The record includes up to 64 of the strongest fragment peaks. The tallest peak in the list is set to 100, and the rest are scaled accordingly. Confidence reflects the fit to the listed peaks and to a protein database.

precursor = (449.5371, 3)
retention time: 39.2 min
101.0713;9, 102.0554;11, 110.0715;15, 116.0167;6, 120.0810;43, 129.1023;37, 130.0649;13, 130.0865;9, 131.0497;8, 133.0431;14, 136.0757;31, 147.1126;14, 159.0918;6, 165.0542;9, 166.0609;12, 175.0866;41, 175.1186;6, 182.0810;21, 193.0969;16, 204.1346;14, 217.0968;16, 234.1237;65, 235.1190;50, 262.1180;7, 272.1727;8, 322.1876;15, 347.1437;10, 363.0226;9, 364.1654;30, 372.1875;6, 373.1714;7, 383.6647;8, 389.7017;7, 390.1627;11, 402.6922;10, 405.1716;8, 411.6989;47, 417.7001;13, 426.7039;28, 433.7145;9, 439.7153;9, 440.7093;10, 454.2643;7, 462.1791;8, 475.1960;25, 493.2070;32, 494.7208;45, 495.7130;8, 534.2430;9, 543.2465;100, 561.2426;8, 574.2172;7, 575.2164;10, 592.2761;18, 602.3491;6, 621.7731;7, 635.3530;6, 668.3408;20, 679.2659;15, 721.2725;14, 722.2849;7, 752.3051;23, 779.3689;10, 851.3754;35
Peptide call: NFPHVC[Carbamidomethyl]VEC[Carbamidomethyl]GK (firm)
Calculated mass: 1345.5907 Da | Precursor mass error: -0.9 ppm | Matched intensity: 52% | Bonds covered: 9 of 10 | Source protein: Zinc finger protein 711 (ZNF711, Q9Y462)
Assignments: imm(E) 102.0554 | imm(H) 110.0715 | imm(F) 120.0810 | y1-H2O 129.1023 | y1-NH3 130.0865 | imm(C(cam)) 133.0431 | y1 147.1126 | y2 204.1346 | a2 234.1237 | int(PH) 235.1190 | b2 262.1180 | y3 364.1654 | y4-H2O 475.1960 | y4 493.2070 | y8(2+) 494.7208 | y9-H2O(2+) 534.2430 | y9(2+) 543.2465 | y5 592.2761 | y6 752.3051 | y7 851.3754

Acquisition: Sample from Homo sapiens. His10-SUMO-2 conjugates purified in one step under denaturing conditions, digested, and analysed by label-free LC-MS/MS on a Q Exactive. Recorded for this sample: strain: U2OS; treatment: untreated; time: 0 h; extract: His10-SUMO-2 conjugate purification (denaturing). Digestion protease: trypsin. Spectra were acquired by HCD fragmentation.